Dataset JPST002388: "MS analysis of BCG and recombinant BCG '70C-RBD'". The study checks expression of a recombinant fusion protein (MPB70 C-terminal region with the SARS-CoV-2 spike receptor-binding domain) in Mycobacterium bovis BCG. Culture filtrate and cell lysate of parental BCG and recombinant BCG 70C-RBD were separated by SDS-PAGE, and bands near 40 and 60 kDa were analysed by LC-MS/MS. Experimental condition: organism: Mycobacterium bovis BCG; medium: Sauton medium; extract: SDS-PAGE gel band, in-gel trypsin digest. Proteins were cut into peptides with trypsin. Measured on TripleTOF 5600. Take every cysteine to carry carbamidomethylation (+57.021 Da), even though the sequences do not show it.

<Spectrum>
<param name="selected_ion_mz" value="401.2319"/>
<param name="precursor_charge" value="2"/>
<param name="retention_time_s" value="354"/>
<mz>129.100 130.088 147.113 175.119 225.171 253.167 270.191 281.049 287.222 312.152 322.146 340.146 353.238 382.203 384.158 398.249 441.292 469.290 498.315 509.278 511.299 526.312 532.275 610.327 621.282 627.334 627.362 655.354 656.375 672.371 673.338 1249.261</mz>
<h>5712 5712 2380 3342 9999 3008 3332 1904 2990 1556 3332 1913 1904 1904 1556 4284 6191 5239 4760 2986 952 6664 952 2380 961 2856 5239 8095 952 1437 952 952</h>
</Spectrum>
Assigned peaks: y1 at 147.113; y5 at 532.275; b2 at 270.191; b3 at 398.249; b4 at 469.290; b5 at 526.312; b6 at 655.354; y1-H2O at 129.100; y1-NH3 at 130.088; b2-NH3 at 253.167; a4 at 441.292; a5 at 498.315; a6 at 627.362
Peptide call: RIQAGEK
Chance of being right: 98%
Chemical formula: C33H60N12O11
Calculated monoisotopic mass: 800.4505 Da
Precursor error: -1.5 ppm
Matched intensity: 58%
Bond coverage: 5 of 6
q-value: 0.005
Neutral mass: 800.449 Da
Residues the ladder does not order: R1-I2